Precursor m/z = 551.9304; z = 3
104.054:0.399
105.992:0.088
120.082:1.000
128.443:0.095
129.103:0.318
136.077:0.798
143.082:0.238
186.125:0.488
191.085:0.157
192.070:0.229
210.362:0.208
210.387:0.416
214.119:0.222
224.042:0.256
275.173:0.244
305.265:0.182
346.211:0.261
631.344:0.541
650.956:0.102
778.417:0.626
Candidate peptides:
1) NVEDTVSMFGDIAGAK (confidence 0.90)
Mods: none; Formula: C70H112N18O26S; Monoisotopic mass: 1652.7716 Da; Error: -1.3 ppm; Intensity explained: 60%; Bond coverage: 5 of 15; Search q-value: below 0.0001; Protein: Iron(3+)-hydroxamate-binding protein YxeB (yxeB, P54941); Position in protein: 142-157; Organism: Bacillus subtilis; Neutral mass: 1652.769 Da; Order taken from the database: N1-V2, E3-M8, G10-I12, G14-K16
Marked peaks:
ion	m/z
y3	275.173
y4	346.211
y7	631.344
y8	778.417
b2	214.119
y1-H2O	129.103
a2	186.125
imm(M)	104.054
imm(F)	120.082

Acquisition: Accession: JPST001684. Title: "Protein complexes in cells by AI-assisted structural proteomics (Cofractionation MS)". The analysed material came from Bacillus subtilis subsp. subtilis str. 168. Conditions of this sample: strain: 168. For digestion, trypsin was used. The instrument was Q Exactive.